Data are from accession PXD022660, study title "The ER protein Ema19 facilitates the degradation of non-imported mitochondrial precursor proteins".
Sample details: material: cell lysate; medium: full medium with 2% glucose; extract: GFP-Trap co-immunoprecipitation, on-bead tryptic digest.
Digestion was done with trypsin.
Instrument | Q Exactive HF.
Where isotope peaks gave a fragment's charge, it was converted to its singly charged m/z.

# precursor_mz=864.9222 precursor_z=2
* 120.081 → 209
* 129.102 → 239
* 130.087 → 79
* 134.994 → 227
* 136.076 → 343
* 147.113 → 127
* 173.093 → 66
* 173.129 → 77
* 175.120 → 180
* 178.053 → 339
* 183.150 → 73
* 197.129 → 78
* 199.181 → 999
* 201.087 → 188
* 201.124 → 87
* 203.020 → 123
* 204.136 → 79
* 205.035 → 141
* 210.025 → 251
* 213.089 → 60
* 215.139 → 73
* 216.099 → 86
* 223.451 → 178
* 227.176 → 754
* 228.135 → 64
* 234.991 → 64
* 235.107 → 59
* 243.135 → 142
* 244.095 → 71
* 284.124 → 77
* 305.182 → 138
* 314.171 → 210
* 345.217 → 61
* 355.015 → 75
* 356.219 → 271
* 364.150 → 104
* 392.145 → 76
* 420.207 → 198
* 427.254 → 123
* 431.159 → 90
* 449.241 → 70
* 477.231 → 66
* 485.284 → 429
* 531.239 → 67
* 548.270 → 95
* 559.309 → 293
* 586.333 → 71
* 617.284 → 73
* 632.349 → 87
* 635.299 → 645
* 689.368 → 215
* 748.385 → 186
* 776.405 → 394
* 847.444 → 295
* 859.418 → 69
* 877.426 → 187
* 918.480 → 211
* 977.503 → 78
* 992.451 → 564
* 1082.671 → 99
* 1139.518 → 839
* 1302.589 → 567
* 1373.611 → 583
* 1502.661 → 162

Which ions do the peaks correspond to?
F immonium = 120.08 | y1-H2O = 129.10 | y1-NH3 = 130.09 | Y immonium = 136.08 | y1 = 147.11 | EA-CO internal = 173.09 | IS-CO internal = 173.13 | a2 = 199.18 | EA internal = 201.09 | IS internal = 201.12 | y2 = 204.14 | LE-CO internal = 215.14 | SQ internal = 216.10 | b2 = 227.18 | AY internal = 235.11 | LE internal = 243.14 | QD internal = 244.10 | y3 = 305.18 | LEA internal = 314.17 | b3 = 356.22 | EAY internal = 364.15 | FDE internal = 392.15 | y4 = 420.21 | b4 = 427.25 | LEAY internal = 477.23 | y5-NH3 = 531.24 | y5 = 548.27 | y6-H2O = 617.28 | y6 = 635.30 | y7 = 748.39 | y8-H2O = 859.42 | y8 = 877.43 | y9 = 992.45 | y10 = 1139.52 | y11 = 1302.59 | y12 = 1373.61 | y13 = 1502.66

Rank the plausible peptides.
LLEAYFDEISQDTGK, probability 99%

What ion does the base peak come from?
The signal at m/z 199.181 corresponds to a2, namely the first 2 residues (LL), charge 1+, minus CO.

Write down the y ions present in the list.
y1, y2, y3, y4, y5, y6, y7, y8, y9, y10, y11, y12 and y13.

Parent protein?
Eukaryotic peptide chain release factor subunit 1 (SUP45, P12385, Saccharomyces cerevisiae), residues 283 to 297.